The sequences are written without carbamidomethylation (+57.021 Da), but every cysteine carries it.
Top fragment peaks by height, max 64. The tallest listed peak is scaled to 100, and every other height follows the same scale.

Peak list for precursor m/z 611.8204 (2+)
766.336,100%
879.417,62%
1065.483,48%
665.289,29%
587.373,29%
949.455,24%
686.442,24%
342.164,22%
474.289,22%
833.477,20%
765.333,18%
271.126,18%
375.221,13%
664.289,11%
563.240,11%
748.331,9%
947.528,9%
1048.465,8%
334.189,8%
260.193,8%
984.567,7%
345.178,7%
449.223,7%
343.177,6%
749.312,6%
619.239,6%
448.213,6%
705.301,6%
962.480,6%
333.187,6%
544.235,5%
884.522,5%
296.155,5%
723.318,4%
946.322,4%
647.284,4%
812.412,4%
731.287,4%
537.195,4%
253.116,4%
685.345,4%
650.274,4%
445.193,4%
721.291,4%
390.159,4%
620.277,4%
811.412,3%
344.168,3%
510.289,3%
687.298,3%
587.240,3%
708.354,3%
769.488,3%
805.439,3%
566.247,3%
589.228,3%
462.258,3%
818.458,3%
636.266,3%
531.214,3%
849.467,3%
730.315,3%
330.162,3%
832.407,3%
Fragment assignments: 260.193 [y2] | 375.221 [y3] | 390.159 [b4] | 474.289 [y4] | 537.195 [b5] | 587.373 [y5] | 619.239 [b6-NH3] | 636.266 [b6] | 685.345 [b7-CH4SO] | 686.442 [y6] | 833.477 [y7] | 984.567 [y9-CH4SO]
Top candidate: SSTNM[+15.9949]VIVDIK - 0.99
Mods: oxidation on M5
Theoretical neutral mass: 1221.6275 Da
Share of listed intensity explained: 21%
Bond coverage: 6 of 10
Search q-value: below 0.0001
Neutral mass: 1221.626 Da
Order taken from the database: S1-N4, I10-K11

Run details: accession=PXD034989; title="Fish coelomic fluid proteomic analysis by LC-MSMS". The proteins had been digested by trypsin. Recorded on timsTOF Pro.